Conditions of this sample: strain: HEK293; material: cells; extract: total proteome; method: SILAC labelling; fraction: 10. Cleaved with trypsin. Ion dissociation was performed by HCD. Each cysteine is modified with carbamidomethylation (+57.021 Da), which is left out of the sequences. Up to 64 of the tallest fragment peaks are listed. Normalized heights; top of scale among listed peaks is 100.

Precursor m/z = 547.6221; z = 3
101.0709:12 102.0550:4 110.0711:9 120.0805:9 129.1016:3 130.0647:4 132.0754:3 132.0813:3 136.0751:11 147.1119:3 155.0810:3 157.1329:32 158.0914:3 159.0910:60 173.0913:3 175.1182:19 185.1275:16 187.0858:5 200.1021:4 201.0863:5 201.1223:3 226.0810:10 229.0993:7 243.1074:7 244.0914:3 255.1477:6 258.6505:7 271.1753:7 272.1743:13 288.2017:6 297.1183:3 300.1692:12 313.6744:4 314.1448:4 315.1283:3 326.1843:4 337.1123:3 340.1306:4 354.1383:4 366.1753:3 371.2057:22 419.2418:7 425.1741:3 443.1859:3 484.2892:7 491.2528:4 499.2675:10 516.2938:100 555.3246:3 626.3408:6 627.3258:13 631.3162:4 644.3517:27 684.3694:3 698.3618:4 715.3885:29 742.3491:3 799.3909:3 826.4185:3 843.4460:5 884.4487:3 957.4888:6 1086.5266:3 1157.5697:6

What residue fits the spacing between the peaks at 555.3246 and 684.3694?
The gap equals 129.0448 and corresponds to glutamate (E), which has a residue mass of 129.0426.

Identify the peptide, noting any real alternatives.
1) ALWLAENQAQPMLR - 99%

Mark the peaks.
101.0709 is Imm-Q, 102.0550 is Imm-E, 157.1329 is a2, 158.0914 is y1-NH3, 159.0910 is Imm-W, 173.0913 is int. AE-CO, 175.1182 is y1, 185.1275 is b2, 200.1021 is int. QA, 201.0863 is int. AE, 226.0810 is int. EN-H2O, 229.0993 is int. PM, 243.1074 is int. NQ, 244.0914 is int. EN, 258.6505 is y4++, 271.1753 is y2-NH3, 272.1743 is int. LW-CO, 288.2017 is y2, 297.1183 is int. AEN-H2O, 300.1692 is int. LW, 314.1448 is int. NQA, 315.1283 is int. AEN, 371.2057 is b3, 419.2418 is y3, 443.1859 is int. AENQ, 484.2892 is b4, 499.2675 is y4-NH3, 516.2938 is y4, 555.3246 is b5, 627.3258 is y5-NH3, 644.3517 is y5, 684.3694 is b6, 698.3618 is y6-NH3, 715.3885 is y6, 826.4185 is y7-NH3, 843.4460 is y7, 957.4888 is y8, 1086.5266 is y9, 1157.5697 is y10

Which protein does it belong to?
Protein scribble homolog (SCRIB, Q14160), residues 384 to 397.